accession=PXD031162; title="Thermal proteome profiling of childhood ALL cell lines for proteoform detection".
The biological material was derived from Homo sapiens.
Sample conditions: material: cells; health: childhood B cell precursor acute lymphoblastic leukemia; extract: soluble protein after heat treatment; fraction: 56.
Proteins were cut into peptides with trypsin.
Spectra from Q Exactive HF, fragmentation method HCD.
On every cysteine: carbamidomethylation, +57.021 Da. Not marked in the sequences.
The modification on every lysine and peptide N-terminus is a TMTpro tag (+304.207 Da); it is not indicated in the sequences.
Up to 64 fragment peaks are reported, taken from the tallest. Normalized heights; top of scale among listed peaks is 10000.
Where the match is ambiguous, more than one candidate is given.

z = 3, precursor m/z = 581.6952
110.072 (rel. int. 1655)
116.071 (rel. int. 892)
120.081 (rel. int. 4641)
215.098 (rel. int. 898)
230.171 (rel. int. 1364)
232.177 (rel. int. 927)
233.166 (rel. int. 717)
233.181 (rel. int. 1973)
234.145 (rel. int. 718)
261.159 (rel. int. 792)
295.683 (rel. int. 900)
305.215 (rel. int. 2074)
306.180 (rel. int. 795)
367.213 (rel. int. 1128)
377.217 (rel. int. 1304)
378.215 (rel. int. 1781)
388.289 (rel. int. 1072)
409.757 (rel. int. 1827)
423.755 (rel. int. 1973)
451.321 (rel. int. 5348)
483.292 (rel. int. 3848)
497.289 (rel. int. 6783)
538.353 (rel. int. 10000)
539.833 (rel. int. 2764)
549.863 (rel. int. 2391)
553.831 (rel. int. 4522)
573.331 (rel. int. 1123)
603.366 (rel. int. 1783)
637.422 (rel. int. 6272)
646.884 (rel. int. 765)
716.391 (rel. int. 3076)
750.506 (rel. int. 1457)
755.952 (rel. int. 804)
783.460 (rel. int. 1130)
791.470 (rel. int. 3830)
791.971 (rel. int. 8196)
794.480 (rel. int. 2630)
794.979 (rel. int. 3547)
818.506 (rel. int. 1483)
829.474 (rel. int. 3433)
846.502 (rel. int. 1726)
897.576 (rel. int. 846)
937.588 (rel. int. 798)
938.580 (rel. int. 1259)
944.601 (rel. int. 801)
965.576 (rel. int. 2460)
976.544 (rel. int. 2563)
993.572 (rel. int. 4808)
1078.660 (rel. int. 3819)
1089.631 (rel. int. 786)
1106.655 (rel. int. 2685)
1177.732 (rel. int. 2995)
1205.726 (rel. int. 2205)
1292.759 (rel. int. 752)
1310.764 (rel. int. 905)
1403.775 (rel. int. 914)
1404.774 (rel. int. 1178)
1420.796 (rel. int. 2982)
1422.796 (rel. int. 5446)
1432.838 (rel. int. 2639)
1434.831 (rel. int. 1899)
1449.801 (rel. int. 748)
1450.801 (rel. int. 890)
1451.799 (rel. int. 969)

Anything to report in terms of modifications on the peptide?
Yes, namely methylation on E3.

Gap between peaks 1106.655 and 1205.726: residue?
The residue matching the gap of 99.071 is valine (V), residue mass 99.068.

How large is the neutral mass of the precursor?
Evaluating 3 × (m/z − 1.00728) gives 1742.064 Da.

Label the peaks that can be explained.
y1 +K = 451.321 | y2 +S = 538.353 | y3 +V = 637.422 | y4 +I = 750.506 | y5 +F = 897.576 | b2++ +RE = 295.683 | b3++ +E[+14.0157] = 367.213 | b4 +L = 846.502 | b4++ = 423.755 | b5 +F = 993.572 | b5++ = 497.289 | b6 +I = 1106.655 | b6++ = 553.831 | b7 +V = 1205.726 | b7++ = 603.366 | b8 +S = 1292.759 | b8++ = 646.884 | b2-NH3 = 573.331 | b3-NH3 = 716.391 | b4-NH3 = 829.474 | b5-NH3 = 976.544 | b6-NH3 = 1089.631 | a4 = 818.506 | a5 = 965.576 | a6 = 1078.660 | a7 = 1177.732 | int LF-CO = 233.166 | int LF = 261.159 | F immonium = 120.081 | whole tag = 305.215

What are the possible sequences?
  REE[+14.0157]LFIVSK [highly likely]

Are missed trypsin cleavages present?
1, on the C-terminal side of R1.

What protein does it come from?
Aldo-keto reductase family 1 member B1 (AKR1B1, P15121), residues 70 to 78.

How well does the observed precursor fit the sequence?
Theory gives m/z 581.6935; the error is then +2.9 ppm.